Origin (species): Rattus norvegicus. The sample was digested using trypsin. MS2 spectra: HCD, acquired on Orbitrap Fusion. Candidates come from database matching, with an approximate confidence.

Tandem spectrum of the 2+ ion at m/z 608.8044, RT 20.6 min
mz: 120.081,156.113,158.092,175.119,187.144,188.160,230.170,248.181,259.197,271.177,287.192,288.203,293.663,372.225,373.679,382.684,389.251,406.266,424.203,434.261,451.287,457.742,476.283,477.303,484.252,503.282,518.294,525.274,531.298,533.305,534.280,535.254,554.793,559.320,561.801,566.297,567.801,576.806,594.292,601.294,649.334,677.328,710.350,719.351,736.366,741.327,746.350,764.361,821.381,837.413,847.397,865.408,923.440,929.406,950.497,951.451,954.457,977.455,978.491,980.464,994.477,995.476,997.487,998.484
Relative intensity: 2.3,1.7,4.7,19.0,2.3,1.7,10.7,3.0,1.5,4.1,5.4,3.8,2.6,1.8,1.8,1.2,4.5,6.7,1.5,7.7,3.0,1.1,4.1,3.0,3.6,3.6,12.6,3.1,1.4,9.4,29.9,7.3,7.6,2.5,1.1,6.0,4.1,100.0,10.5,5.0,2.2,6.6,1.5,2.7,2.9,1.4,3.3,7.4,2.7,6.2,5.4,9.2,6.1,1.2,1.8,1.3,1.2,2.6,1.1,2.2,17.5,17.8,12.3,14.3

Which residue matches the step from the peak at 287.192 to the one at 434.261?
A difference of 147.069 is observed; it matches phenylalanine (F), residue mass 147.068.

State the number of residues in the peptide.
Its length is 8 residues.

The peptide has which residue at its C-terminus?
It is arginine (R).

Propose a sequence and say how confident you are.
  (tmt)-GFC(cam)M(ox)STLR | very high

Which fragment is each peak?
120.08 immonium F
158.09 y1-NH3
175.12 y1
230.17 whole tag
259.20 a1
271.18 y2-NH3
287.19 b1
288.20 y2
372.23 y3-NH3
389.25 y3
406.27 a2
434.26 b2
476.28 y4
559.32 y5-CH4SO
566.30 a3
576.81 precursor-CH4SO 2+
594.29 b3
677.33 b4-CH4SO
719.35 y6-CH4SO
741.33 b4
764.36 b5-CH4SO
865.41 b6-CH4SO
929.41 b6
978.49 b7-CH4SO